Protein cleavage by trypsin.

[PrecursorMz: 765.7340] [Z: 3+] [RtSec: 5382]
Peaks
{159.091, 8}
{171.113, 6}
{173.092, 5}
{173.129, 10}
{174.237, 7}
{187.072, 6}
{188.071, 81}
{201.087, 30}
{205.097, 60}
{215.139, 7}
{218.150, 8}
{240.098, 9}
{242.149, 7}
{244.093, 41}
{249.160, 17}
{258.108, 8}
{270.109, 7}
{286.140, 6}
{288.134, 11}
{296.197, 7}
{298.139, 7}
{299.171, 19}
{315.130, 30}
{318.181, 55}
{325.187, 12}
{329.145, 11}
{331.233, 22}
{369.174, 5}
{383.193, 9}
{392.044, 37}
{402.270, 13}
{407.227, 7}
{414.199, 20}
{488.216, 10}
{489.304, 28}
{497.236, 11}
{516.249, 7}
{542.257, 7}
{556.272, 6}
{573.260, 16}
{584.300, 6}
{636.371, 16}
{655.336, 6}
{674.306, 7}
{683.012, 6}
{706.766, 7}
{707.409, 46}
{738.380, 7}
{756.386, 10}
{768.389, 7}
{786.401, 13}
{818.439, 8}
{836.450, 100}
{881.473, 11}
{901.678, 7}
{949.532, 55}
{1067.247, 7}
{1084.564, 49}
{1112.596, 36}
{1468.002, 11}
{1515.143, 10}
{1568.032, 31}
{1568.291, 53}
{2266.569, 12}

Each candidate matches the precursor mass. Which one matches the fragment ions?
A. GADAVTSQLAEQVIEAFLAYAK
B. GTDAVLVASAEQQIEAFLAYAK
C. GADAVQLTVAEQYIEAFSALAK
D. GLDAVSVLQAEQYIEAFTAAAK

The answer is C, GADAVQLTVAEQYIEAFSALAK.

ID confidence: very strong, 99%
Ion assignments:
  218.150 y_2
  244.093 b_3
  258.108 internal-ADA
  286.140 internal-DAV
  299.171 internal-AVQ
  315.130 b_4
  329.145 internal-AEQ
  331.233 y_3
  402.270 y_4
  414.199 b_5
  489.304 y_5
  542.257 b_6
  636.371 y_6
  655.336 b_7
  707.409 y_7
  738.380 b_8-H2O
  756.386 b_8
  818.439 y_8-H2O
  836.450 y_8
  949.532 y_9
  1112.596 y_10